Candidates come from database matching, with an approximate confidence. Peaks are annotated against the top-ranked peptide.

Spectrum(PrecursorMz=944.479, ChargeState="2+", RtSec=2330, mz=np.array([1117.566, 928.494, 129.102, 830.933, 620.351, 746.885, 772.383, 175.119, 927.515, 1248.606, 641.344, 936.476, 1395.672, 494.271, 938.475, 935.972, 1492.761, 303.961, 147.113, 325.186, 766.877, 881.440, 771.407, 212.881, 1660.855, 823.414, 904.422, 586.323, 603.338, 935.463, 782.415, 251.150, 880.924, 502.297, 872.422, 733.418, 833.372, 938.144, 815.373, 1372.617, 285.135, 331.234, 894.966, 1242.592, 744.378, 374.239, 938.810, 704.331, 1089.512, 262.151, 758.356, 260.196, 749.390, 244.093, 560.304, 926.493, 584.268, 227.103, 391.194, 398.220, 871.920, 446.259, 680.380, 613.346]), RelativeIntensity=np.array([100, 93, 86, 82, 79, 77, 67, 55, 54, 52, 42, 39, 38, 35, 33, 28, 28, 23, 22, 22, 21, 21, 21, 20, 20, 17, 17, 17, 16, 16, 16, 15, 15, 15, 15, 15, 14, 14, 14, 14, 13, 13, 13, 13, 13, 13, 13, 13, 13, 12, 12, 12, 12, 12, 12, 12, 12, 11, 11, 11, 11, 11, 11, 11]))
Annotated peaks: 147.113 y1 +K, 1242.592 y10, 129.102 y1-H2O, 871.920 y14-NH3(2+), 938.475 b7-H2O, 935.463 precursor-H2O(2+), 935.972 precursor-NH3(2+), 872.422 y14-NH3(2+) 13C, 936.476 precursor-NH3(2+) 13C
Possible peptides:
#1 KFLQEFYQDDELGKK (confidence 0.60)
Precursor neutral mass: 1886.943 Da

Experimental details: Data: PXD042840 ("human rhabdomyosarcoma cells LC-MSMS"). Material from Homo sapiens was analysed. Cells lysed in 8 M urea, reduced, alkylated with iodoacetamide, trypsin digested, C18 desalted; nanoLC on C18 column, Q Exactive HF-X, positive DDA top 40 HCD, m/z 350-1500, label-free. Sample conditions: strain: RD cell line; EV-A71 strain H; material: cells; medium: DMEM with 2% FBS; treatment: EV-A71 infection + vehicle (PBS); dose: MOI 0.01; time: 24 h. Digestion enzyme: trypsin. The method of fragmentation was HCD.